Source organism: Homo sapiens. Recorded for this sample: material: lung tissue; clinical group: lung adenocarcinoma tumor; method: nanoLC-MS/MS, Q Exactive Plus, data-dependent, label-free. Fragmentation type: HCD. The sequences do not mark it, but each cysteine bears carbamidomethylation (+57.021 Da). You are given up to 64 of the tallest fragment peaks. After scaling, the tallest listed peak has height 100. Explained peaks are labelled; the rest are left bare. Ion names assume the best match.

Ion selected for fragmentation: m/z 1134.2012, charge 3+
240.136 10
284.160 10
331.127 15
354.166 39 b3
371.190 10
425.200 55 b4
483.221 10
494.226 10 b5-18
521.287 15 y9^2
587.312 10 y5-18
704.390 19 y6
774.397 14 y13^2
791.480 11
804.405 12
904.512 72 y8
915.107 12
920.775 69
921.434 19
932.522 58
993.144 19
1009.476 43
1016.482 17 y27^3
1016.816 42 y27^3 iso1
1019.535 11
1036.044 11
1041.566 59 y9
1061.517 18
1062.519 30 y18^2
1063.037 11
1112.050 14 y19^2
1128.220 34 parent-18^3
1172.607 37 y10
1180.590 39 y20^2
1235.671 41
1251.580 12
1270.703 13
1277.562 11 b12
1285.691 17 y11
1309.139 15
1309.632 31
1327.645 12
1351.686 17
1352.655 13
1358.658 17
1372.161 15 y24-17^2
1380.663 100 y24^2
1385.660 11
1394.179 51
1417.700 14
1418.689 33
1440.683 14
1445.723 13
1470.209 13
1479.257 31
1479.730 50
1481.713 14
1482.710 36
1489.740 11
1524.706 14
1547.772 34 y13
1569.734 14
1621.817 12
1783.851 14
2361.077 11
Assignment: [Gln->pyro-Glu]-QEIASEPDSTHVYNVAEFDLMHTVVESLTR, 90%
Chemical formula: C148H226N38O52S
Calculated monoisotopic mass: 3399.5929 Da
Precursor mass error: -3.3 ppm
Taxon: Homo sapiens